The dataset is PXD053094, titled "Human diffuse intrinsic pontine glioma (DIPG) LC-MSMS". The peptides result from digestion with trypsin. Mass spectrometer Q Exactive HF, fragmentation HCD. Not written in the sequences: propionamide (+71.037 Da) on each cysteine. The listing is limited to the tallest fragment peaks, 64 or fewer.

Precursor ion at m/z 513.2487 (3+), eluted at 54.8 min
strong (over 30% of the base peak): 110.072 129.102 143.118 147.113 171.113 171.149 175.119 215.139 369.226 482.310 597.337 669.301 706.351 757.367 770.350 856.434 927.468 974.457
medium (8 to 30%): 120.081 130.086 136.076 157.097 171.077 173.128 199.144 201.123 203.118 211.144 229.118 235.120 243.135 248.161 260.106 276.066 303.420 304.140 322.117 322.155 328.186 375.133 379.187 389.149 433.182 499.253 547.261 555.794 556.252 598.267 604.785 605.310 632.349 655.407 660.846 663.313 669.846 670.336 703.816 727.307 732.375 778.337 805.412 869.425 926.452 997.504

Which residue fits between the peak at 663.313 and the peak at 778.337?
Delta = 115.024; match: aspartate (D) (residue mass 115.027).

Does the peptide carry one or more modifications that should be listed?
No, nothing to report.

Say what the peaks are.
147.113 is y1 | 248.161 is y2 | 663.313 is y5 | 778.337 is y6 | 974.457 is y8 | 604.785 is y10²⁺ | 243.135 is b2 | 129.102 is y1-H2O | 130.086 is y1-NH3 | 547.261 is y9-H2O²⁺ | 703.816 is y12-H2O²⁺ | 215.139 is a2 | 727.307 is internal-PVDWND | 110.072 is Imm-H

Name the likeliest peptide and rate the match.
IESPHPVDWNDTK - 0.99

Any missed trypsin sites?
None.